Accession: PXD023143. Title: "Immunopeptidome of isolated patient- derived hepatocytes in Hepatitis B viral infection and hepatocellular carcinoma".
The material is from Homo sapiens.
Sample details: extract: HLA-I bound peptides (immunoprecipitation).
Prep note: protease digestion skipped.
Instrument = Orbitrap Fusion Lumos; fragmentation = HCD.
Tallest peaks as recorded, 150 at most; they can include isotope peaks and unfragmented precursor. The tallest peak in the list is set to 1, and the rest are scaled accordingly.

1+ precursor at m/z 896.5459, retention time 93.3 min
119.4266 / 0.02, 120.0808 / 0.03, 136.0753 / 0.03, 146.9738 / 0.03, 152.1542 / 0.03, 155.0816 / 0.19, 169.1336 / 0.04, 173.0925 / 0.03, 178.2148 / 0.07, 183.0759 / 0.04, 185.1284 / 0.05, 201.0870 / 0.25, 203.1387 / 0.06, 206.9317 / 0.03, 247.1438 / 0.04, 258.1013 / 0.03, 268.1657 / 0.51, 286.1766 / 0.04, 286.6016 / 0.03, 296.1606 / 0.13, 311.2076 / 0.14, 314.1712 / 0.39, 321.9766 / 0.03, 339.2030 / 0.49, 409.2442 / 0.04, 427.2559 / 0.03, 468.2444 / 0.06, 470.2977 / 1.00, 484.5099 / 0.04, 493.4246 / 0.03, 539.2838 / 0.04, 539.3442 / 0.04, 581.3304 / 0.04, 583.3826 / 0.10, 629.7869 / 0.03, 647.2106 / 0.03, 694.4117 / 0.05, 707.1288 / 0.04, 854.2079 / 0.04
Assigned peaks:
203.14  y2
470.30  y5
583.38  y6
201.09  b2
314.17  b3
427.26  b4
581.33  b6
694.41  b7
185.13  y2-H2O
409.24  b4-H2O
173.09  a2
286.18  a3
155.08  internal-PG
268.17  internal-IPG
339.20  internal-PGLA
Possible identities:
* EAIIPGLAL (prob. 99%)
Modified residues: none; Formula: C42H73N9O12; Calculated mass: 895.5379 Da; Mass error: +0.8 ppm; Share of listed intensity explained: 76%; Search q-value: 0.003; Protein: Paternally-expressed gene 3 protein (PEG3, Q9GZU2); Residues: 1261-1269; Measured neutral mass: 895.539 Da; Order not fixed by the main ion series: E1-A2, P5-G6, A8-L9